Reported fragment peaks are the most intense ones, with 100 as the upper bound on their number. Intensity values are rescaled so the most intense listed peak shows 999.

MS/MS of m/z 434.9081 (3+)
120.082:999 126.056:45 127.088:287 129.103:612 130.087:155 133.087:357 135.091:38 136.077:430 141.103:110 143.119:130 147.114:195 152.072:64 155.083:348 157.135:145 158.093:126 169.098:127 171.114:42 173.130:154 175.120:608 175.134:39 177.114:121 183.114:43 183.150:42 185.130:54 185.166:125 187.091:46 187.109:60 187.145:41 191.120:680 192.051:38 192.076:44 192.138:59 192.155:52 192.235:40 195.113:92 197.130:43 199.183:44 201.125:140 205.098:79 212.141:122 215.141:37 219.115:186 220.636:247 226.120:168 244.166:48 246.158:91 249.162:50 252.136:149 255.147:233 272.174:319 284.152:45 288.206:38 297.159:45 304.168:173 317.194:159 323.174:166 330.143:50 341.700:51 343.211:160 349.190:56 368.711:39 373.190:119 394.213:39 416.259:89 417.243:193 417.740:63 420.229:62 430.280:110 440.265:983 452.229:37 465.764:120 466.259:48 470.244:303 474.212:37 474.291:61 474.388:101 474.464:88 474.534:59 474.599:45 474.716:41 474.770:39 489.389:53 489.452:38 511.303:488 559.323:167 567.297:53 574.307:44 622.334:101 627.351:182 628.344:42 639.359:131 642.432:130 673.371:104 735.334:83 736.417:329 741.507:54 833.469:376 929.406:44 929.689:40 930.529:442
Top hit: QPFPRDVGKMK
Chance of being right: 35%
Close rivals: GKDPAPAQPPPAR via the M+1 peak (10%)
Another sequence also explains some of the peaks.
Neutral mass: 1301.702 Da
Fragment assignments for the first candidate: 120.082 [F immonium] | 129.103 [y(1)-H2O] | 930.529 [y(8)] | 833.469 [y(7)] | 470.244 [b(4)] | 147.114 [y(1)] | 417.243 [y(7)(2+)] | 226.120 [b(2)] | 130.087 [y(1)-NH3] | 465.764 [y(8)(2+)] | 373.190 [b(3)] | 195.113 [y(3)-NH3(2+)] | 452.229 [b(4)-H2O]

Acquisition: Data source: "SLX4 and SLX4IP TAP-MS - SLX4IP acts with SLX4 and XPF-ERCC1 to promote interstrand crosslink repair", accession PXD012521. The sample originates from Homo sapiens. Sample details: strain: HEK293T; material: cells; treatment: untreated; extract: tandem affinity purification (streptavidin and S-protein beads). The protease used was trypsin. Which instrument and fragmentation? Q Exactive and HCD.